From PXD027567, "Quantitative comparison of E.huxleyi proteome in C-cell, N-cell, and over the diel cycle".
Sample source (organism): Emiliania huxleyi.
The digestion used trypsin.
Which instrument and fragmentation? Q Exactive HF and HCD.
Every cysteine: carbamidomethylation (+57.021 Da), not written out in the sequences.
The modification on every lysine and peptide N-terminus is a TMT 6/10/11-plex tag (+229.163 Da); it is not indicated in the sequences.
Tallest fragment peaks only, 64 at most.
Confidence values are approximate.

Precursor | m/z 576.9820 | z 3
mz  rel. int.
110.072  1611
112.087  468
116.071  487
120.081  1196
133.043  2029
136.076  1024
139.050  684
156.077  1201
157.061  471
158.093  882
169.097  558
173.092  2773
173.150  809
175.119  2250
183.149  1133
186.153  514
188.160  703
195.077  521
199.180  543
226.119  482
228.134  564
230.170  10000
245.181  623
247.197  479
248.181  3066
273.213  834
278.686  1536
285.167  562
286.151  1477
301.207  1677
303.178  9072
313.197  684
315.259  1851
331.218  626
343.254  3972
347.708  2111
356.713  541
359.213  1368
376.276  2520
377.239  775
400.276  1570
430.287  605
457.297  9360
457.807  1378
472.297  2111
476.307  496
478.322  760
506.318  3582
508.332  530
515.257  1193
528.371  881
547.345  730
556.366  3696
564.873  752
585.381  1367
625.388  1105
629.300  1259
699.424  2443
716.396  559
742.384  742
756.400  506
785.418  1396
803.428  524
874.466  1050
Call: AVGVCSALLNPDQR (0.99)
Elemental formula: C70[13C]4H126N21[15N]O23S
Share of listed intensity explained: 50%
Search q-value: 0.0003
Fragment assignments:
Imm-R-NH3: 112.087
Imm-C(cam): 133.043
y1-NH3+: 158.093
y1+: 175.119
intact tag: 230.170
a1+: 273.213
y2-H2O+: 285.167
y2-NH3+: 286.151
b1+: 301.207
y2+: 303.178
b2+: 400.276
b3+: 457.297
y4+: 515.257
a4+: 528.371
b4+: 556.366
y5+: 629.300
b5+: 716.396
y6+: 742.384
b6-H2O+: 785.418
b6+: 803.428
b7+: 874.466